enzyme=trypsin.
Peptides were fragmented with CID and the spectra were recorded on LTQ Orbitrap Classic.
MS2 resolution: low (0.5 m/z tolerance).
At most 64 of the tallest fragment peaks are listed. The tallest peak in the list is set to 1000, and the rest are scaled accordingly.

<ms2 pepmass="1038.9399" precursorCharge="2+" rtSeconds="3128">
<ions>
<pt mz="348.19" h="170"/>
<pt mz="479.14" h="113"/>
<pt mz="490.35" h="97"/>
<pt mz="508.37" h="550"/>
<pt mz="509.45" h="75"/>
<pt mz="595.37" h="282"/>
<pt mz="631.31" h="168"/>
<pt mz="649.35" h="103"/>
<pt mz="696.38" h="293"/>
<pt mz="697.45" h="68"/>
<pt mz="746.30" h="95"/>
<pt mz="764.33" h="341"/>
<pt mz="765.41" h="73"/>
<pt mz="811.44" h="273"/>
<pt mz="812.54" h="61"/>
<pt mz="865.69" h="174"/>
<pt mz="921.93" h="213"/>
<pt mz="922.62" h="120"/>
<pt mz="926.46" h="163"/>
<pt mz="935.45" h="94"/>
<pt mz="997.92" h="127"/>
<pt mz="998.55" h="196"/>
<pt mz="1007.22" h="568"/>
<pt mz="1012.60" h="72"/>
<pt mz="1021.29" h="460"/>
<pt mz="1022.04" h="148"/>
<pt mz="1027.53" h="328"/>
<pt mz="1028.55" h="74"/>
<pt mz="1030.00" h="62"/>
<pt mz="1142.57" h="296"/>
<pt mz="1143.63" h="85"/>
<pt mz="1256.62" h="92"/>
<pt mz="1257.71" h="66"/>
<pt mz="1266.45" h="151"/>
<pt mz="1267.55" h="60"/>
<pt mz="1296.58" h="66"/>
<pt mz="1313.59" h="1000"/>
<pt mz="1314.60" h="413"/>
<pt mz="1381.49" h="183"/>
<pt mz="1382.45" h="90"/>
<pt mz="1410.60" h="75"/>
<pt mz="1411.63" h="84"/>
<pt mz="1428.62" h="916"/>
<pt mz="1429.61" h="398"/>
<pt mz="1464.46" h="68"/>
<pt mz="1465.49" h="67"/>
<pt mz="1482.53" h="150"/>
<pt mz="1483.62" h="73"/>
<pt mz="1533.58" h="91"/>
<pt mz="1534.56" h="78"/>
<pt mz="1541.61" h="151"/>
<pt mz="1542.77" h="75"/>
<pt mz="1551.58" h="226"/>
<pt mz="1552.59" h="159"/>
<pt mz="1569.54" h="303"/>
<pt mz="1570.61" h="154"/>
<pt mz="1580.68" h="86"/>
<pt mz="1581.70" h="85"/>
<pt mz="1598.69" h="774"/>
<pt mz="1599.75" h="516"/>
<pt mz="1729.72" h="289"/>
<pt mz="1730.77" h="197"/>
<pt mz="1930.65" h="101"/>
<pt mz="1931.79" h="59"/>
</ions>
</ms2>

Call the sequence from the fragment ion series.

The precursor is at m/z 1038.9399, its charge is 2+, and its neutral mass is 2075.865 Da.

y series, read from the C-terminus, beginning at water plus a proton (19.018):
y(n) 508.37: +489.35 = an unassigned stretch
y(n) 595.37: +87.00 = S
y(n) 696.38: +101.01 = T
y(n) 811.44: +115.06 = D
y(n) 926.46: +115.02 = D
y(n) 1027.53: +101.07 = T
y(n) 1142.57: +115.04 = D
y(n) 1256.62: +114.05 = N
y(n) 1313.59: +56.97 = G
y(n) 1428.62: +115.03 = D
y(n) 1541.61: +112.99 = L/I
y(n) 1598.69: +57.08 = G
y(n) 1729.72: +131.03 = M
MH+ exceeds the last y ion by 347.15, corresponding to an unassigned stretch

Beginning at a proton (1.007), read the b ions from the N-terminus:
b(n) 348.19: +347.18 = an unassigned stretch
b(n) 479.14: +130.95 = M
b(n) 649.35: +170.21 = tentatively A + V, or G + L/I, order unknown
b(n) 764.33: +114.98 = D
b(n) 935.45: +171.12 = tentatively G + N, order unknown
b(n) 1266.45: +331.00 = an unassigned stretch
b(n) 1381.49: +115.04 = D
b(n) 1482.53: +101.04 = T
b(n) 1569.54: +87.01 = S
Step from the final b ion to the whole peptide (MH+ - H2O): 489.32 = an unassigned stretch

Putting the steps together: [gap 347.18]MGLDGNDTDDTS[gap 489.35]. This is not a full sequence. L is written for L/I.

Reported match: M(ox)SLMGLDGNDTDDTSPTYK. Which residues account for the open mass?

M(ox)SL accounts for the 347.18 gap (calc. 347.151).
PTYK accounts for the 489.35 gap (calc. 489.259).
The peptide's calculated mass is 2075.866 Da.

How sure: high, 98%
Fragment annotation: 508.37: y4 | 595.37: y5 | 696.38: y6 | 811.44: y7 | 926.46: y8 | 1027.53: y9 | 1142.57: y10 | 1256.62: y11 | 1313.59: y12 | 1428.62: y13 | 1541.61: y14 | 1598.69: y15 | 1729.72: y16 | 865.69: y16^2+ | 921.93: y17^2+ | 348.19: b3 | 479.14: b4 | 649.35: b6 | 764.33: b7 | 935.45: b9 | 1266.45: b12 | 1381.49: b13 | 1482.53: b14 | 1569.54: b15 | 490.35: y4-18 | 1296.58: y12-17 | 1410.60: y13-18 | 1411.63: y13-17 | 1580.68: y15-18 | 631.31: b6-18 | 746.30: b7-18 | 1464.46: b14-18 | 1551.58: b15-18 | 1030.00: p-18^2+ | 509.45: y4 isotope | 697.45: y6 isotope | 765.41: b7 isotope | 812.54: y7 isotope | 1028.55: y9 isotope | 1143.63: y10 isotope | 1257.71: y11 isotope | 1267.55: b12 isotope | 1314.60: y12 isotope | 1382.45: b13 isotope | 1429.61: y13 isotope | 1483.62: b14 isotope | 1542.77: y14 isotope | 1570.61: b15 isotope | 1599.75: y15 isotope | 1730.77: y16 isotope